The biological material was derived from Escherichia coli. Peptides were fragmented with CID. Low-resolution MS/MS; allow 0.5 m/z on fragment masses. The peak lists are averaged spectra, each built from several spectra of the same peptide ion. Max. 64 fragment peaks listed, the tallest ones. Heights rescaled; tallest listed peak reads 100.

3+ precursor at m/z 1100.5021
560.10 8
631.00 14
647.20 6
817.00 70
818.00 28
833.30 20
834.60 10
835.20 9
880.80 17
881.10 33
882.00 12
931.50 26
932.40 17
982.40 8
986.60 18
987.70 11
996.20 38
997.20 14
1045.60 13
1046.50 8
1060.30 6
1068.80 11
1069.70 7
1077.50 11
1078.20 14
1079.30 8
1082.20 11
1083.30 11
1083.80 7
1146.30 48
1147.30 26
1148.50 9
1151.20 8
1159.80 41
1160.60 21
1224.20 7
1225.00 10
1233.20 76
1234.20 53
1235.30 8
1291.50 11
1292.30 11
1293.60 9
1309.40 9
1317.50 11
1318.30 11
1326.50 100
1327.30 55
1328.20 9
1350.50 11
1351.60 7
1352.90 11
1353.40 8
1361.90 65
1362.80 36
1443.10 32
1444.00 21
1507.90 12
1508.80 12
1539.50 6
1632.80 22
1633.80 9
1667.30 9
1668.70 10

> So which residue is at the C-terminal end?
Lysine, i.e. K.

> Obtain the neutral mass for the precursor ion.
Computed: 3298.484 Da. Method: (m/z − 1.00728) × 3.

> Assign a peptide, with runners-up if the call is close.
EGVEYAWFNNVETKPGQGFPTDWENQEK
ID confidence: 0.99

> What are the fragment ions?
1326.50 [y22^2]; 1233.20 [y21^2]; 817.00 [y14^2]; 1361.90 [y23^2]; 1146.30 [y9]; 1159.80 [y20^2]; 996.20 [y17^2]; 881.10 [y15^2]; 1443.10 [y24^2]; 931.50 [y16^2]; 1147.30 [y9 iso1]; 1632.80 [y14]; 833.30 [y6]; 1045.60 [y18^2]; 1507.90 [y25^2]; 1077.50 [b19^2]; 1291.50 [b11-H2O]; 1292.30 [b11-H2O iso1]; 1350.50 [y11]; 834.60 [b14^2]; 1293.60 [y10]; 1309.40 [b11]; 835.20 [b7]; 1633.80 [y14 iso1]; 982.40 [b8]; 560.10 [b5-H2O]; 1351.60 [y11 iso1]; 1224.20 [y21-H2O^2]; 1539.50 [b13]; 647.20 [y5]